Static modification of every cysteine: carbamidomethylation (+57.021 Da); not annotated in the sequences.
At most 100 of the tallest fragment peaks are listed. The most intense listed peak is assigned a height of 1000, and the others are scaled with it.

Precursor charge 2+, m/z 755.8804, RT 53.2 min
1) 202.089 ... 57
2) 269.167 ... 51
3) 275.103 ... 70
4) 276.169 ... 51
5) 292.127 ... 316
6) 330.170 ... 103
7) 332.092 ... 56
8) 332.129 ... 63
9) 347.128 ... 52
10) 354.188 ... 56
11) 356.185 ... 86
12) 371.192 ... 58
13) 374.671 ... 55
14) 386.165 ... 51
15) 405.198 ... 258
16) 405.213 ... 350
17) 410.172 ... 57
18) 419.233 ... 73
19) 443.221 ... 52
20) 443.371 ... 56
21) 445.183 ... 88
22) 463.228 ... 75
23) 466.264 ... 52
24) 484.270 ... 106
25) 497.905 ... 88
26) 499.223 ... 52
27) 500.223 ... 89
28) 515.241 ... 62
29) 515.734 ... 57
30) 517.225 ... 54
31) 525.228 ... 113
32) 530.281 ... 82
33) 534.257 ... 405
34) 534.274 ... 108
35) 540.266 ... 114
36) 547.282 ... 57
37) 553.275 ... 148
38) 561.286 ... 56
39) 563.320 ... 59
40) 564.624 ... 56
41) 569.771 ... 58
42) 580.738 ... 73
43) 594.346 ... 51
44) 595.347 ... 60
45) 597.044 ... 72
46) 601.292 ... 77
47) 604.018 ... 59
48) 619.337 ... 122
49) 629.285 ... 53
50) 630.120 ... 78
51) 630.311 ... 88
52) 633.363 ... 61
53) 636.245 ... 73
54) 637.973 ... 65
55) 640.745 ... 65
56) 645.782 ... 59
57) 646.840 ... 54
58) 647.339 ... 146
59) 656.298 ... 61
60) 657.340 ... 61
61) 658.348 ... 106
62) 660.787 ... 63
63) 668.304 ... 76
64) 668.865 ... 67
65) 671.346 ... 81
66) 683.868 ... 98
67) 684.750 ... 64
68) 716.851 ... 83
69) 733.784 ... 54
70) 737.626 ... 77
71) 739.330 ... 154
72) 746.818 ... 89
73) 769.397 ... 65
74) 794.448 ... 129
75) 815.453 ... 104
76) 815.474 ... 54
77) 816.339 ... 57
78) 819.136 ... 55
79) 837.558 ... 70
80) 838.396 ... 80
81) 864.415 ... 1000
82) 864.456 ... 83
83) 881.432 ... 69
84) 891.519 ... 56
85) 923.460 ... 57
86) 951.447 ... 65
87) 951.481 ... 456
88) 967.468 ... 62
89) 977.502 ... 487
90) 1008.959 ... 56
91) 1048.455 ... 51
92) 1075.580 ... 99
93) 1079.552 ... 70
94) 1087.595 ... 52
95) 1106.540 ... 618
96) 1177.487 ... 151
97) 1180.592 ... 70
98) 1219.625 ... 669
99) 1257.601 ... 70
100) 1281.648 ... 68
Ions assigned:
y(2)+: 276.169
y(7)+: 864.415
y(8)+: 977.502
y(9)+: 1106.540
y(10)+: 1219.625
b(2)+: 292.127
b(3)+: 405.213
b(4)+: 534.257
b(5)+: 647.339
b(2)-NH3+: 275.103
b(4)-NH3+: 517.225
b(5)-NH3+: 630.311
int QLE: 371.192
Best candidate: YQLEIPENFTTR
Posterior probability: 90%
Mods: none
Elemental formula: C68H103N17O22
Monoisotopic mass: 1509.7464 Da
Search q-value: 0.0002
Stretches of unproven order: Y1-Q2, P6-T10, T11-R12

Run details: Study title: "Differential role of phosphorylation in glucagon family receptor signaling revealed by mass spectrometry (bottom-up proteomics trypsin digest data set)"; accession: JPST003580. Source species: Homo sapiens. The sample: strain: FreeStyle 293-F; material: cells; treatment: glucagon (1-29); dose: 1 µM; time: 10 min. Protease used: trypsin.